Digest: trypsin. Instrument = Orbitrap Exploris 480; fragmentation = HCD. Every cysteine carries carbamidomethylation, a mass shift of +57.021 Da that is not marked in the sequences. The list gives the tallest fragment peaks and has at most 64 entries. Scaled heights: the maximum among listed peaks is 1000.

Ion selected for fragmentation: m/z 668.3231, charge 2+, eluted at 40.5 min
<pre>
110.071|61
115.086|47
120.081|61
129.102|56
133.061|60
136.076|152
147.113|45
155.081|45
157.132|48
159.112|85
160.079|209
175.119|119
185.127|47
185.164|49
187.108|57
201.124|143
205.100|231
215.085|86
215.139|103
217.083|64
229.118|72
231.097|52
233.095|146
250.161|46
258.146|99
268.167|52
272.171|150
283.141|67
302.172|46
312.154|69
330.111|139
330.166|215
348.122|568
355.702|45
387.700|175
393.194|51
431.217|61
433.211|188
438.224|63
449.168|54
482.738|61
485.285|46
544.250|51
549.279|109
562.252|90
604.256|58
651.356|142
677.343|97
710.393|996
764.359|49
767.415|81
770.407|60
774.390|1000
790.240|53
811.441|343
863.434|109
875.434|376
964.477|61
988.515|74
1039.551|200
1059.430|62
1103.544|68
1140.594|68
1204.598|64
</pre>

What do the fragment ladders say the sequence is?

The neutral mass of the precursor (m/z 668.3231, 2+) is 1334.632 Da.

Series: y; read from: C-terminus; start: water plus a proton (19.018):
y1 175.119: +156.101 = R
y3 393.194: +218.075 = a gap, perhaps A + M(+15.99), or M + S
y(n) 549.279: +156.085 = a gap, perhaps R, or G + V
y(n) 677.343: +128.064 = Q
y(n) 774.390: +97.047 = P
y(n) 875.434: +101.044 = T
y(n) 988.515: +113.081 = L/I
y(n) 1103.544: +115.029 = D
y(n) 1204.598: +101.054 = T
Last y ion to MH+: 131.04 = M

b series | from N-terminus | start H+ (1.007):
b2 233.095: +232.088 = a gap, perhaps M + T
b3 348.122: +115.027 = D
b5 562.252: +214.130 = a gap, perhaps L/I + T

Combined: MTDLTPQ[156.085 Da][218.075 Da]R. These steps give only the mass of each gap. Each L may be isoleucine.

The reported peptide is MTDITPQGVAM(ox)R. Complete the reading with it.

GV weighs 156.090, for the gap of 156.085.
AM(ox) weighs 218.073, for the gap of 218.075.
The peptide's calculated mass is 1334.632 Da.

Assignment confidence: 99%
Peaks accounted for: 175.12 is y1, 393.19 is y3, 549.28 is y5, 677.34 is y6, 774.39 is y7, 387.70 is y7^2, 875.43 is y8, 438.22 is y8^2, 988.52 is y9, 1103.54 is y10, 1204.60 is y11, 233.10 is b2, 348.12 is b3, 562.25 is b5, 485.29 is y5-64, 710.39 is y7-64, 355.70 is y7-64^2, 811.44 is y8-64, 1039.55 is y10-64, 1140.59 is y11-64, 215.09 is b2-18, 330.11 is b3-18, 544.25 is b5-18, 205.10 is a2, 201.12 is int DI-28, 215.14 is int IT, 217.08 is int TD, 229.12 is int DI, 283.14 is int PQG, 312.15 is int TDI-18, 330.17 is int TDI